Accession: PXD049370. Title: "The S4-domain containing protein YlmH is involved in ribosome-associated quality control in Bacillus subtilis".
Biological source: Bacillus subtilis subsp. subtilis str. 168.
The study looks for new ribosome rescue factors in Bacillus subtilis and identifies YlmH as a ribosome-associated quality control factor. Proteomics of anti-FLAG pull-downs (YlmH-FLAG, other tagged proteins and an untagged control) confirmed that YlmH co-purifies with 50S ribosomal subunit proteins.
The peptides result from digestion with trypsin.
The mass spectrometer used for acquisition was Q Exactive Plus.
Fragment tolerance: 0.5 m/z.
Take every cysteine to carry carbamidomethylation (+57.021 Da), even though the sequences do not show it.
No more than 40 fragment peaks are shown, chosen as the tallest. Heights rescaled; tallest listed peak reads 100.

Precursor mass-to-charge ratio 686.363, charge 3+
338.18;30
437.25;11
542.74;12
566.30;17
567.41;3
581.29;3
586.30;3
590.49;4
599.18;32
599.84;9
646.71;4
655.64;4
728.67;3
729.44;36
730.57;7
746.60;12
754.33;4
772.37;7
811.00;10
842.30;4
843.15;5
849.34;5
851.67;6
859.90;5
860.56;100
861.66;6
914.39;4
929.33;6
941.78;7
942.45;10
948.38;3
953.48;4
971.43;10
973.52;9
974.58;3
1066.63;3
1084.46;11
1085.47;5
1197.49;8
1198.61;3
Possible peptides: {"VTSLNASVAAGLLMYEVYR": "confident"}
Mods: none; Calculated monoisotopic mass: 2056.0663 Da; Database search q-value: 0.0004; From protein: Putative TrmH family tRNA/rRNA methyltransferase YacO (yacO, Q06753); Protein positions: 224-242; Residues the ladder does not order: V1-A6, S7-V8
Annotation:
m/z 338.18: y2 +YR
m/z 437.25: y3 +V
m/z 566.30: y4 +E
m/z 729.44: y5 +Y
m/z 973.52: y7 +LM
m/z 586.30: b6
m/z 772.37: b8 +SV
m/z 914.39: b10 +AA
m/z 971.43: b11 +G
m/z 1084.46: b12 +L
m/z 542.74: b12^2+
m/z 599.18: b13^2+ +L
m/z 746.60: b15^2+ +MY
m/z 811.00: b16^2+ +E
m/z 942.45: b18^2+ +VY
m/z 842.30: y6-18
m/z 754.33: b8-18
m/z 953.48: b11-18
m/z 1066.63: b12-18
m/z 590.49: b13-18^2+
m/z 851.67: b17-18^2+
m/z 860.56: b17^2+ or y6
m/z 1197.49: b13 or y10-17
m/z 567.41: y4 M+1
m/z 730.57: y5 M+1
m/z 974.58: y7 M+1
m/z 1085.47: b12 M+1